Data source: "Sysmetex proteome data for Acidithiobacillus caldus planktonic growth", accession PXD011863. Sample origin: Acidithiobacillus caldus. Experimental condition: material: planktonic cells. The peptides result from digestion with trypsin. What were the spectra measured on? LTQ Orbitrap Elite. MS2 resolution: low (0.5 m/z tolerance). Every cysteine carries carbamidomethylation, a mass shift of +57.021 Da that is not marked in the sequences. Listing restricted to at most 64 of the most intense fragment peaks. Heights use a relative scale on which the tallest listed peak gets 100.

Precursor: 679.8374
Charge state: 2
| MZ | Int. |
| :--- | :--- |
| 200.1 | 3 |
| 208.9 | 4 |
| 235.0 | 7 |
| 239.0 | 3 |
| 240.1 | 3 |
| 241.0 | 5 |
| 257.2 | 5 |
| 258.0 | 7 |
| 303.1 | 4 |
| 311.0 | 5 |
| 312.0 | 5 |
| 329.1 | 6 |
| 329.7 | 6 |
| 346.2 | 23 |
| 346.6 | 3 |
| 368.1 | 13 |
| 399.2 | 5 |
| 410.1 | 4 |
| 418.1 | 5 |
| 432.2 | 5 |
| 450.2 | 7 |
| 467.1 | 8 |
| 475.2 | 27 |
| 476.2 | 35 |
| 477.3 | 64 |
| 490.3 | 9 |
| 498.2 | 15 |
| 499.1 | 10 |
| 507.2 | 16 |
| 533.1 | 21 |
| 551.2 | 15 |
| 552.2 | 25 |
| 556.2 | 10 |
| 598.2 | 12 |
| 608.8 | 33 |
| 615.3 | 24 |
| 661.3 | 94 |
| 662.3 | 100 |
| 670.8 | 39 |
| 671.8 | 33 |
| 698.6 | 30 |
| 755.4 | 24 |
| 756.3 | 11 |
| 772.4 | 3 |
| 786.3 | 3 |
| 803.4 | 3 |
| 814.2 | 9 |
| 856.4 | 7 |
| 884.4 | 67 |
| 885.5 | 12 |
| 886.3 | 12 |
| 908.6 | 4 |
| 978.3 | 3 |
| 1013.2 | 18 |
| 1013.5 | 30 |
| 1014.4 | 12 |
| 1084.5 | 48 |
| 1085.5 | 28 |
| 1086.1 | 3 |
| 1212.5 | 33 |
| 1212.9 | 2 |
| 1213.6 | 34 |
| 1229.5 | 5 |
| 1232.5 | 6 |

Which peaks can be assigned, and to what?
200.1: b(2)+, 257.2: y(2)-H2O+, 346.2: y(3)+, 399.2: a(4)+, 410.1: b(4)-NH3+, 467.1: y(8)++, 475.2: y(4)+, 507.2: b(9)++, 556.2: b(5)+, 670.8: prec-H2O++, 755.4: b(7)+, 756.3: b(7)+ iso1, 786.3: y(7)-NH3+, 803.4: y(7)+, 856.4: a(8)+, 884.4: b(8)+, 885.5: b(8)+ iso1, 1013.5: b(9)+, 1014.4: b(9)+ iso1, 1084.5: b(10)+, 1085.5: b(10)+ iso1, 1212.5: b(11)+

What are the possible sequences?
AQAREQAEEAQK
P(correct): 0.99

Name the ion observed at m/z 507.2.
The ion b(9)++ accounts for m/z 507.2: the first 9 residues (AQAREQAEE), charge 2+.